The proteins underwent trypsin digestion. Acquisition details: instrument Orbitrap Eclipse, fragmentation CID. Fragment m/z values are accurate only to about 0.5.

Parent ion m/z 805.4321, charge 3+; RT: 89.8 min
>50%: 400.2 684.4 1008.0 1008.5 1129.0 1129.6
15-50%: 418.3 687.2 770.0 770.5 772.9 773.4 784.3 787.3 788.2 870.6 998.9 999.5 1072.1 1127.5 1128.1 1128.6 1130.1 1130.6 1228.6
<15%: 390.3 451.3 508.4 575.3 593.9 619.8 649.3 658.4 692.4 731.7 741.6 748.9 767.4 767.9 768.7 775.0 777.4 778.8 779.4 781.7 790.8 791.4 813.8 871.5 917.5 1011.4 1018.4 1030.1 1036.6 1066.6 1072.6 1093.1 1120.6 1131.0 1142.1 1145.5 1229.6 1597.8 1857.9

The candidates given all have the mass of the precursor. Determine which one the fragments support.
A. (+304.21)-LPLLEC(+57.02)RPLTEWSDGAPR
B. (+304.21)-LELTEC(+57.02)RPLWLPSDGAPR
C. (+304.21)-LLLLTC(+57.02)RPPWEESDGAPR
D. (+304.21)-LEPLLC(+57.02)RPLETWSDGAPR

It is A, (+304.21)-LPLLEC(+57.02)RPLTEWSDGAPR. Compare the matched b and y ions: 18 for A, 7 for B, 10 for C and 16 for D.

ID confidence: 99%
Peak labels: 1008.0 b14 2+; 400.2 y4; 772.9 y13 2+; 998.9 y17 2+; 418.3 b1; 870.6 b5; 1228.6 y11; 1072.1 b16 2+; 593.9 b7 2+; 741.6 b4; 390.3 a1; 813.8 b11 2+; 871.5 b5 isotope; 1229.6 y11 isotope; 1036.6 b15 2+; 917.5 y8; 1018.4 y9; 1120.6 b17 2+